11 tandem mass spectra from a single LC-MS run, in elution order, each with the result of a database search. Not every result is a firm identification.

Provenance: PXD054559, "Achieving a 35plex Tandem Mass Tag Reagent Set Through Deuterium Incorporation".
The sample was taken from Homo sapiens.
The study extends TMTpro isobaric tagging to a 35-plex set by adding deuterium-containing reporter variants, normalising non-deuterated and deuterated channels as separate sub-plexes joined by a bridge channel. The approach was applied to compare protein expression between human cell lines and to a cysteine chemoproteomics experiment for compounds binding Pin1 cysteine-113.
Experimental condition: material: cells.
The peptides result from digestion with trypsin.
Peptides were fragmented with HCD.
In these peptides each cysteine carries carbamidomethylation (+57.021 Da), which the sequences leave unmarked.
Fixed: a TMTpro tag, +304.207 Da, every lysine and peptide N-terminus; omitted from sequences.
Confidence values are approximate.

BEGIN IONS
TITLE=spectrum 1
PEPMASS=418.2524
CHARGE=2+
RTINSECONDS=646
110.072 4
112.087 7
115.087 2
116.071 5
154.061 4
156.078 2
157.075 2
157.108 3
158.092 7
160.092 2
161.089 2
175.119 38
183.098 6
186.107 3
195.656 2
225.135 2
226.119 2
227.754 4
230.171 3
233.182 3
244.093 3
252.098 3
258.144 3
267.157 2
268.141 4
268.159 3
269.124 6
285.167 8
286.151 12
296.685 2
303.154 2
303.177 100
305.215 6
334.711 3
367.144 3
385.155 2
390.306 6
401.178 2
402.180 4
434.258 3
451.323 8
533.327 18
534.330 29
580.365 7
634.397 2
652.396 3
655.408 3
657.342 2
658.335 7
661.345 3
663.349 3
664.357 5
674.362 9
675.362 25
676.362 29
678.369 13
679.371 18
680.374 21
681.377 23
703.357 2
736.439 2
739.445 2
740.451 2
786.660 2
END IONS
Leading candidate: no peptide assigned

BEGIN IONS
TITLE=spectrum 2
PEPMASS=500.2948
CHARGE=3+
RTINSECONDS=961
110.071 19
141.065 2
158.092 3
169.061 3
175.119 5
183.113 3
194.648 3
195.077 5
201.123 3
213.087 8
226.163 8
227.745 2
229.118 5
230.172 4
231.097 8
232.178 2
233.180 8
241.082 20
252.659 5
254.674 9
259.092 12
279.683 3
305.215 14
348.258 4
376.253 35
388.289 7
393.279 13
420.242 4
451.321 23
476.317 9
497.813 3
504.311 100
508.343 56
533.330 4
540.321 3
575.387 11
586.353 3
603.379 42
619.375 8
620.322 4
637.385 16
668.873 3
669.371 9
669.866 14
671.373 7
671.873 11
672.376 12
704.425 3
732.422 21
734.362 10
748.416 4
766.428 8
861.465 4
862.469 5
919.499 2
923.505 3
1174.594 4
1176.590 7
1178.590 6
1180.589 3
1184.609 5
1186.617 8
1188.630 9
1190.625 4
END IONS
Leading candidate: DAKAAMAGR, probability 40%; or AQLDEWK picked at isotope +1, probability 15%
Another sequence also explains some of the peaks.
Fragment assignments, assuming the first: 305.215 is intact tag; 175.119 is y1; 533.330 is b5^2; 420.242 is b1; 158.092 is y1-17; 497.813 is b4^2; 540.321 is y8^2

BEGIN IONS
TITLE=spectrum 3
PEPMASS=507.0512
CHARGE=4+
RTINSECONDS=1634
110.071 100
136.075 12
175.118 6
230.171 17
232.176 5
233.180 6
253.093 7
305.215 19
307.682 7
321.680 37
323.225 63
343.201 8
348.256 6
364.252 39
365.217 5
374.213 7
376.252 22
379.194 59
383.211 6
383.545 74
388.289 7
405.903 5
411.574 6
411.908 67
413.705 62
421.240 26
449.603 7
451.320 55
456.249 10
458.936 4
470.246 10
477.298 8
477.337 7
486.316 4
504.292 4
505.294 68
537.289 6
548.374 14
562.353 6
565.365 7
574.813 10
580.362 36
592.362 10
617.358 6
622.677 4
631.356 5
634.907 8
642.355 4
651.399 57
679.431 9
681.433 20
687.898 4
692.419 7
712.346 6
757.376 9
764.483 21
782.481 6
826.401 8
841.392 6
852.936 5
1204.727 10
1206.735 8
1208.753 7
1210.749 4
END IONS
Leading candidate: EAHLEKEEK, probability 50%
Fragment assignments: 110.071 is H immonium; 505.294 is b2; 451.320 is y1; 321.680 is b3^2; 580.362 is y2; 305.215 is intact tag; 477.298 is a2; 692.419 is y6^2; 562.353 is y2-18; 642.355 is b3

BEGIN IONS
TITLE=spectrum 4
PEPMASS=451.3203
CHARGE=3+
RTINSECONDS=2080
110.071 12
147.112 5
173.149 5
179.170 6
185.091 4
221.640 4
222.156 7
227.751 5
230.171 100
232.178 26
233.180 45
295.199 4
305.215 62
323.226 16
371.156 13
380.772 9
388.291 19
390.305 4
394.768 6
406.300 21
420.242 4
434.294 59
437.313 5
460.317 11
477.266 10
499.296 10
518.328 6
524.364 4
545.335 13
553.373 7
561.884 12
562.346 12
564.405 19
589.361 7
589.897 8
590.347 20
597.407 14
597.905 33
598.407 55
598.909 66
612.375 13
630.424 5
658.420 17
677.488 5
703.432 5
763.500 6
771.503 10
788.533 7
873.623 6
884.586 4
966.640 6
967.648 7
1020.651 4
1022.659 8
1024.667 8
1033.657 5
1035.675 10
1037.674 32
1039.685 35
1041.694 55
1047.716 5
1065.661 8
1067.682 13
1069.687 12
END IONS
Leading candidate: unassigned

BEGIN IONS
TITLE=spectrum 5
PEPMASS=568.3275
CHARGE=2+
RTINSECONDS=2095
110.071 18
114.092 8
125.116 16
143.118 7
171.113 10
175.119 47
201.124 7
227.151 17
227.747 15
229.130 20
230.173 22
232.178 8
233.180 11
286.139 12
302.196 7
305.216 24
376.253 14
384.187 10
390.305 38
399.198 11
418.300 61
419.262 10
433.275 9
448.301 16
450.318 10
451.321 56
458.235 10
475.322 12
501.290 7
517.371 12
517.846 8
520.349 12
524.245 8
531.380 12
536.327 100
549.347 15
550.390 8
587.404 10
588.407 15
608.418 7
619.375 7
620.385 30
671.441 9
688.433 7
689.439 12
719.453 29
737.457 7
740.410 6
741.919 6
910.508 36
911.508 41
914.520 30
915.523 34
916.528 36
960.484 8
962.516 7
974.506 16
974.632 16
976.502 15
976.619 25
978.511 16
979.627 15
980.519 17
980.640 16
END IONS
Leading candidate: no reliable match

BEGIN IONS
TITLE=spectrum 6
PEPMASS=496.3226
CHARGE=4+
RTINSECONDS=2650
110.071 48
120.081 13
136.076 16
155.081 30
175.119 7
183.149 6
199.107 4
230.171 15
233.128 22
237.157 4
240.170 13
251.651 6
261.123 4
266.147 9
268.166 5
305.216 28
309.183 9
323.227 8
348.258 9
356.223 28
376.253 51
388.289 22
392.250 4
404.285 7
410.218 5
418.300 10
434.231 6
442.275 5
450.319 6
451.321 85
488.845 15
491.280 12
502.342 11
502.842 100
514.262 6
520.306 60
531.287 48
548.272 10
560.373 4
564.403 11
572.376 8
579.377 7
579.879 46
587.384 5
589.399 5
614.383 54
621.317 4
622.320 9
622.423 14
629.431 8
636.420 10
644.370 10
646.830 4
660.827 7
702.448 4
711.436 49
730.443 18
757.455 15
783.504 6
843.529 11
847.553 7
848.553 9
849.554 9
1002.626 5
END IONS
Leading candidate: APVKPGIPYK, probability 90%
Elemental formula: C76[13C]21H159N15[15N]6O21; Share of listed intensity explained: 52%; From protein: NAD(P) transhydrogenase, mitochondrial (NNT, Q13423); Position in protein: 46-55; Protein's organism: Homo sapiens; Residues the ladder does not order: P2-V3, P5-G6
Fragment assignments: 502.842 is b4^2; 451.321 is y1; 614.383 is y2; 376.253 is b1; 711.436 is y3; 579.879 is b6^2; 155.081 is int(PG); 356.223 is y3^2; 305.216 is intact tag; 233.128 is int(PY-28); 136.076 is Y immonium; 636.420 is b7^2; 348.258 is a1; 572.376 is b3; 629.431 is int(PVK); 783.504 is int(PVKPG); 268.166 is int(PGI); 587.384 is int(KPG); 261.123 is int(PY)

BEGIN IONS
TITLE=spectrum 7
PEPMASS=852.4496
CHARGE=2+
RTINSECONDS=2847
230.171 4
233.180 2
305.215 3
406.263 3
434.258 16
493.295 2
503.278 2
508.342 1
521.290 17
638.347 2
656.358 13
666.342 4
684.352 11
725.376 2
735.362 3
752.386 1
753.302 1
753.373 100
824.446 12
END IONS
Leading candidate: none found

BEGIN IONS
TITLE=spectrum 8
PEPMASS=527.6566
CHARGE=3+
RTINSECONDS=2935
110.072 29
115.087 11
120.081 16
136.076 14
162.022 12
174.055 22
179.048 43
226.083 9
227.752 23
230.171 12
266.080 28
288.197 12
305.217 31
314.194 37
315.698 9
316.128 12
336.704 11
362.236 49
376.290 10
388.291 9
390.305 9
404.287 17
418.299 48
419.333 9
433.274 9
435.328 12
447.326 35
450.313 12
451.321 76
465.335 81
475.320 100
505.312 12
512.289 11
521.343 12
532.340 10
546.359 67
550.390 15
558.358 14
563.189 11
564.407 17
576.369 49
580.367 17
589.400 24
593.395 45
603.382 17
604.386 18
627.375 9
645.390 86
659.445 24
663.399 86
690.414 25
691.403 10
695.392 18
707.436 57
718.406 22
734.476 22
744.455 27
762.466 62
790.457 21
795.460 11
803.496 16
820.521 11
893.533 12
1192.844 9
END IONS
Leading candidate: none found

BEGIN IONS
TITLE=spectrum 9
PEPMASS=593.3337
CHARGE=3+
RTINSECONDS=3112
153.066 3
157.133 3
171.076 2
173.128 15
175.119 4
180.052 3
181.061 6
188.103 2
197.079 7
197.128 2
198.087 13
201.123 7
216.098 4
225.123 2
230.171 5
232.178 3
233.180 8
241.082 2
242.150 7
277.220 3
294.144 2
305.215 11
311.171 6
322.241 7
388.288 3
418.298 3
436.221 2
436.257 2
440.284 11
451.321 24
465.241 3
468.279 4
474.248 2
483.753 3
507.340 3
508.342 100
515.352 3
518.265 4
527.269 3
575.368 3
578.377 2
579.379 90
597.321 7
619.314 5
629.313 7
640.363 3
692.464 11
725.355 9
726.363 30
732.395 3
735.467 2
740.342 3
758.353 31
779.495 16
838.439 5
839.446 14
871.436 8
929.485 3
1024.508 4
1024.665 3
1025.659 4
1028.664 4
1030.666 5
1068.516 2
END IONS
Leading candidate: no confident match

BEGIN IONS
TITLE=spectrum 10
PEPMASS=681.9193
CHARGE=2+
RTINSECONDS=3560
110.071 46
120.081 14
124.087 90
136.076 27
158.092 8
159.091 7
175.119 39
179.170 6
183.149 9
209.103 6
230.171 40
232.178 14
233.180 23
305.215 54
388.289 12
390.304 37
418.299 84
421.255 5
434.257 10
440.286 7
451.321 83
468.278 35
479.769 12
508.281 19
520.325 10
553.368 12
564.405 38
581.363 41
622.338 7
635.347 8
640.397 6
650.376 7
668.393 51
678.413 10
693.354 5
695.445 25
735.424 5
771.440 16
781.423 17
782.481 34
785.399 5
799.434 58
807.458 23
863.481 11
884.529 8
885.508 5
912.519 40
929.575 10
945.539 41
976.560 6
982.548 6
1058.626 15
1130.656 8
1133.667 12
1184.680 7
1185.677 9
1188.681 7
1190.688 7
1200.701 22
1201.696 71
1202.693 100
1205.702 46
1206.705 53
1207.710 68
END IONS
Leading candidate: no confident match

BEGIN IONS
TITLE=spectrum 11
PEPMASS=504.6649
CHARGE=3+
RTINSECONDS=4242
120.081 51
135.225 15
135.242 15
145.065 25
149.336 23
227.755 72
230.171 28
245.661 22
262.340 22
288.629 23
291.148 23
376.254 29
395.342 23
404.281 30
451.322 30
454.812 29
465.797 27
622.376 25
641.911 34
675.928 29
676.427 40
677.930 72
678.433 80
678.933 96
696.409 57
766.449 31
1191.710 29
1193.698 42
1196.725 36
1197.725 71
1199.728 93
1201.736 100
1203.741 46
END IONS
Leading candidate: unassigned